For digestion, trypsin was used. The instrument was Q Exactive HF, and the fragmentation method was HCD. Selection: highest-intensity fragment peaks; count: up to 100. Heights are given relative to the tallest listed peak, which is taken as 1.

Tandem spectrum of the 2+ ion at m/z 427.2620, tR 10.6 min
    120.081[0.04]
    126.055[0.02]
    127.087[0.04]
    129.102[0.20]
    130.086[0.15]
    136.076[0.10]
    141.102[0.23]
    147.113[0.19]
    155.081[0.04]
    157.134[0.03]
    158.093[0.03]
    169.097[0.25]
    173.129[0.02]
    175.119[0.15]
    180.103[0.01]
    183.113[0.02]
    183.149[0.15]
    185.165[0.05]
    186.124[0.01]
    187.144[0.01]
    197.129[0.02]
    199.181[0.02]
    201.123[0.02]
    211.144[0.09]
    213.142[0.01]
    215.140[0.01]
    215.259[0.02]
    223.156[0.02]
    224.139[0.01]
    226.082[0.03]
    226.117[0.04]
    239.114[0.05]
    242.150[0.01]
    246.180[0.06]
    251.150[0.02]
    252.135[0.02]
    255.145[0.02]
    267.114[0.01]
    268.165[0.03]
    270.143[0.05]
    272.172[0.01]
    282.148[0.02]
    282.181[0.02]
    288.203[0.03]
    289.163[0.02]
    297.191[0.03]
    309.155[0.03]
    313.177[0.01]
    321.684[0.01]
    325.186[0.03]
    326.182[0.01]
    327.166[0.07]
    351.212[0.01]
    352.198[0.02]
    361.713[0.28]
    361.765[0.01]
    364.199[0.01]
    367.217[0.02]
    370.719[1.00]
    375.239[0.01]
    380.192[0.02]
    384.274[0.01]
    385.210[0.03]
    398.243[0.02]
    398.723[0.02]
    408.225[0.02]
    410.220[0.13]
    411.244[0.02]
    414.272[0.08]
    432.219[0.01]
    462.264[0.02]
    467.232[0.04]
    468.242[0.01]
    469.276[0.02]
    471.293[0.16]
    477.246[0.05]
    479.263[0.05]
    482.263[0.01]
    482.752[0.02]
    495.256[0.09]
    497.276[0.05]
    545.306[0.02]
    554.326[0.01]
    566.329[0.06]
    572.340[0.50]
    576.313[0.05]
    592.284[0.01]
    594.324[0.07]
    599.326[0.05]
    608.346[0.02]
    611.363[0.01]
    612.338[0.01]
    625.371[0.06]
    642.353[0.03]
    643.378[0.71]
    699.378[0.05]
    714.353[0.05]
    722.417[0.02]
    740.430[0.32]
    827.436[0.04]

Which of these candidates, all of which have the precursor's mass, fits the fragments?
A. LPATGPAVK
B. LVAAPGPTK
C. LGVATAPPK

Selected: A, LPATGPAVK. Series b and y, matched ions: 11 for A, 3 for B and 3 for C.

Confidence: high, 99%
What each peak is:
y1	147.113
y2	246.180
y4	414.272
y5	471.293
y6	572.340
y7	643.378
y8	740.430
y8^2	370.719
b2	211.144
b3	282.181
b7	608.346
y1-H2O	129.102
y1-NH3	130.086
y6-H2O	554.326
y7-H2O	625.371
y8-H2O	722.417
y8-H2O^2	361.713
a2	183.149
internal GP-CO	127.087
internal PA-CO	141.102
internal GP	155.081
internal PA	169.097
internal GPA	226.117
internal PAT-H2O	252.135
internal PAV	268.165
internal PAT	270.143
internal GPAV	325.186
internal PATG	327.166
internal PATGPA	495.256